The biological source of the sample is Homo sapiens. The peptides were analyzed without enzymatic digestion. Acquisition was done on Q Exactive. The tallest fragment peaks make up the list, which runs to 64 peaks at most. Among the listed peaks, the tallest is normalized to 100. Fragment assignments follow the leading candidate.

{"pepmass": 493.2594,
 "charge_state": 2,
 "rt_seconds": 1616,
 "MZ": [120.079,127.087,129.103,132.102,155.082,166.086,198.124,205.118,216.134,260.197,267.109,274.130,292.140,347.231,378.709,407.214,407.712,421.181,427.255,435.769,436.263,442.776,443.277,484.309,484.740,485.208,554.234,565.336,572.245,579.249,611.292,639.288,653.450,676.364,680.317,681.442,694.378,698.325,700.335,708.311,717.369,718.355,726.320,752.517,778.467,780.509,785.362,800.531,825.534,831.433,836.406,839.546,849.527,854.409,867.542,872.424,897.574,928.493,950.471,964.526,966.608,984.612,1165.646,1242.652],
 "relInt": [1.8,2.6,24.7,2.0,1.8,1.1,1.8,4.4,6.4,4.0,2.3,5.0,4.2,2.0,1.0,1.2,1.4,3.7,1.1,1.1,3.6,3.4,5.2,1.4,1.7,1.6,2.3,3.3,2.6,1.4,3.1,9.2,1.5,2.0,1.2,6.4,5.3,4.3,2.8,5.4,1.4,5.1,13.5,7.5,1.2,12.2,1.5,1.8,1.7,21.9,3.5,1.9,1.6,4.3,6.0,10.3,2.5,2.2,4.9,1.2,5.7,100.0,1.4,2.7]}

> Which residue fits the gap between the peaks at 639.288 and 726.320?
Between the peaks lies a gap of 87.032, matching serine (S), for which the residue mass is 87.032.

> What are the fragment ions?
132.102 y1 +L | 260.197 y2 +K | 347.231 y3 +S | 565.336 y5 +AF | 694.378 y6 +E | 831.433 y7 +H | 928.493 y8 +P | 155.082 b2 +GP | 292.140 b3 +H | 421.181 b4 +E | 639.288 b6 +AF | 726.320 b7 +S | 854.409 b8 +K | 676.364 y6-H2O | 407.214 y7-H2O++ | 407.712 y7-NH3++ | 274.130 b3-H2O | 708.311 b7-H2O | 836.406 b8-H2O | 127.087 a2 | 611.292 a6 | 698.325 a7 | 484.740 p-NH3++ | 120.079 imm(F)

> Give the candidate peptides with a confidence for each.
GPHEAFSKL, secure, 99%

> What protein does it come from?
Zinc finger protein with KRAB and SCAN domains 2 (ZKSCAN2, Q63HK3), residues 58 to 66 (other genes whose proteins hold it: 1).